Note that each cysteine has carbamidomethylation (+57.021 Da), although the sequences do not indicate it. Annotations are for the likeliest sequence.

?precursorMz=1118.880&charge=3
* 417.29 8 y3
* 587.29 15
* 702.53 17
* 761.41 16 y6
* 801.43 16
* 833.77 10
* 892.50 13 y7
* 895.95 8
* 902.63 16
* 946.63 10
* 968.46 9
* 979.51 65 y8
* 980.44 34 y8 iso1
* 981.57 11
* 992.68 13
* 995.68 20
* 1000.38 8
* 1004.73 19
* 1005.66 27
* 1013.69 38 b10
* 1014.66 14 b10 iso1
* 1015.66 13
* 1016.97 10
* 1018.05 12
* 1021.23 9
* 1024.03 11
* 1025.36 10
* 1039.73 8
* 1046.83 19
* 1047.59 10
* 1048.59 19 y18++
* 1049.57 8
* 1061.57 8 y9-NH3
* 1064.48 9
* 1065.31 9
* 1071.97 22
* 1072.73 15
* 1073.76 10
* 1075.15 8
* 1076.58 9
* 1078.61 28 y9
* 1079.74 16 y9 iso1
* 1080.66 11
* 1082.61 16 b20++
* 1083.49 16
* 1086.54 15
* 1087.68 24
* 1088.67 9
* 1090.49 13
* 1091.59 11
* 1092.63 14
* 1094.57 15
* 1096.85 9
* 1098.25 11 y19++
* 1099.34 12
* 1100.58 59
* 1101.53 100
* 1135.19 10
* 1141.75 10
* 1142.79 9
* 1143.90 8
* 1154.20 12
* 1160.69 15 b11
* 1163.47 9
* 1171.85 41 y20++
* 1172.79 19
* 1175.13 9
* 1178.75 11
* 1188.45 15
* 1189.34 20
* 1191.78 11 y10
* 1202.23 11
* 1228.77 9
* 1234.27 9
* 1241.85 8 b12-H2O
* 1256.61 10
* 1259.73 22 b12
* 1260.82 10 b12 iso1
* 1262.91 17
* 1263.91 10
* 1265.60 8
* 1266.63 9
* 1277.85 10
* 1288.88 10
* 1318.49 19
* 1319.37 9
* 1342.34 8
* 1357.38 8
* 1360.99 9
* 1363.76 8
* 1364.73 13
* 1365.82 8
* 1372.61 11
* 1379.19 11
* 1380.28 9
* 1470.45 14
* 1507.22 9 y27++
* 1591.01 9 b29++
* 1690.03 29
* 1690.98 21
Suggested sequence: IVEPSSLSTVFVTEMDNNEALVSMCLAELR (confidence 0.90)
Mods: only the fixed ones
Calculated monoisotopic mass: 3353.6193 Da
Intensity explained: 27%
Protein's organism: Chlamydomonas reinhardtii
Order taken from the database: I1-E3, P4-V10, T13-A20, C25-A27, E28-L29

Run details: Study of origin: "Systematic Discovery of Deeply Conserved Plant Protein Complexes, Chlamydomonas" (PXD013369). The material is from Chlamydomonas reinhardtii. Recorded for this sample: run type: fraction series; strain: UTEX 2337 (cell wall-less); material: whole cells; extract: nuclear extract (CelLytic PN kit); method: size exclusion fractionation (BioSep-SEC-s4000), Orbitrap Fusion; fraction: 27. The peptides come from proteins digested with trypsin. Expect fragment mass errors of up to 0.5 m/z.